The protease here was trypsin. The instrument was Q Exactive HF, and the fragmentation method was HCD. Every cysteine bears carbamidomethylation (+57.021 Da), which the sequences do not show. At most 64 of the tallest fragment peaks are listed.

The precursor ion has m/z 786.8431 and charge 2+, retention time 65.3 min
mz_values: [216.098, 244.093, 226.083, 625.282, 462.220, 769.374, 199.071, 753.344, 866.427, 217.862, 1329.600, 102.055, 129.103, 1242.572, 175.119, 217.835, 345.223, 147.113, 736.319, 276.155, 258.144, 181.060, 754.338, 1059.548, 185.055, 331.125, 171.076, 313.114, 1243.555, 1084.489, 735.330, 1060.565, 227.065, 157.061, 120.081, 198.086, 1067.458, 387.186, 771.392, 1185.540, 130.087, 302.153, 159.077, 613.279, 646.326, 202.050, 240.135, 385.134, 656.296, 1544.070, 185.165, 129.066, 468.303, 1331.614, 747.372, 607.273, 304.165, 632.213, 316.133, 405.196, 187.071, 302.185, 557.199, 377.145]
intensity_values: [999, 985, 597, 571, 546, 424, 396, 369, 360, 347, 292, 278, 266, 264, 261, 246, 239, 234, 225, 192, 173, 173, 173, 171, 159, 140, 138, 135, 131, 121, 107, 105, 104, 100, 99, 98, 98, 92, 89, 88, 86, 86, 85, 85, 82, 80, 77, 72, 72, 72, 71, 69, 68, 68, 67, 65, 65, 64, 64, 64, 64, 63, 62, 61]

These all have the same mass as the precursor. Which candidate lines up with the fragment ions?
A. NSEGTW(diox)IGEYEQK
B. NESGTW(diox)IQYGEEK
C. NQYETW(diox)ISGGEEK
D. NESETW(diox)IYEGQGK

B, sequence NESGTW(diox)IQYGEEK.

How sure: strong
Peak labels:
216.10 a2
244.09 b2
226.08 b2-H2O
625.28 y5
462.22 y4
753.34 y6
866.43 y7
1329.60 y11
102.06 immonium E
129.10 y1-H2O
1242.57 y10
147.11 y1
736.32 y6-NH3
276.16 y2
258.14 y2-H2O
331.13 b3
313.11 b3-H2O
1084.49 y8
735.33 y6-H2O
227.07 b2-NH3
1067.46 y8-NH3
387.19 y3-H2O
1185.54 y9
130.09 y1-NH3
159.08 GT internal
613.28 y10-NH3²⁺
656.30 y11-H2O²⁺
607.27 y5-H2O
405.20 y3
187.07 GE internal
377.15 GTW(diox) internal